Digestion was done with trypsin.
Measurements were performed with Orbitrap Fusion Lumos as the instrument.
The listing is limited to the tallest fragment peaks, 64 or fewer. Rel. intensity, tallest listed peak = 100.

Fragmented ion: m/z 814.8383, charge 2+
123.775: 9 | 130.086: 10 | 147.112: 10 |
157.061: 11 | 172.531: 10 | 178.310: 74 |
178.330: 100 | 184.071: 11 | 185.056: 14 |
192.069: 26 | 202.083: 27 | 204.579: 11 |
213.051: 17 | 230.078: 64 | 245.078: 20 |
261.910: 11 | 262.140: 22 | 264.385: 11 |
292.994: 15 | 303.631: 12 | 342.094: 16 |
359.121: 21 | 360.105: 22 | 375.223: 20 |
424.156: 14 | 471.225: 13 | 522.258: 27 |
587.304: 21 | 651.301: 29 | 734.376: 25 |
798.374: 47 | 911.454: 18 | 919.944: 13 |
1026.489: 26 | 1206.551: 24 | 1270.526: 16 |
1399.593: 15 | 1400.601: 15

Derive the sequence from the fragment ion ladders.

Neutral mass 1627.662 Da (precursor m/z 814.8383, 2+).

Beginning at water plus a proton (19.018), read the y ions from the C-terminus:
y1 147.112: +128.094 = K
y2 262.140: +115.028 = D
y3 375.223: +113.083 = L/I
y4 522.258: +147.035 = M(+15.99)
y5 651.301: +129.043 = E
y6 798.374: +147.073 = F
y7 911.454: +113.080 = L/I
y8 1026.489: +115.035 = D
y(n) 1399.593: +373.104 = residues left unassigned
End of the y ladder to MH+: 229.08 = a gap (could be D + N, in either order)

b series read N-terminus first; origin at a proton (1.007):
b2 230.078: +229.071 = a gap (could be D + N, in either order)
b3 359.121: +129.043 = E

Joining the ladders at b 359.121 and y 1026.489: 244.07 = a gap (could be D + E, in either order)

What the steps support is [229.071]E[244.07]DLFEM[Oxidation]LDK; they leave the rest open. L stands for leucine or isoleucine, which have the same mass.

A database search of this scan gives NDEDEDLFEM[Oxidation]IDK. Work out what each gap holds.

The gap of 229.071 is ND, calculated 229.070.
The gap of 244.07 is DE, calculated 244.070.
Its calculated mass is 1627.656 Da, and the precursor gives 1627.662.

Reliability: 0.99
Assigned peaks: y1 147.112, y2 262.140, y3 375.223, y4 522.258, y5 651.301, y6 798.374, y7 911.454, y8 1026.489, y11 1399.593, b2 230.078, b3 359.121, y1-NH3 130.086, y5-CH4SO 587.304, y6-CH4SO 734.376, y10-CH4SO 1206.551, b2-NH3 213.051, b3-NH3 342.094, a2 202.083, internal DE 245.078, internal DED 360.105, internal FEM[Oxidation] 424.156, y11 isotope 1400.601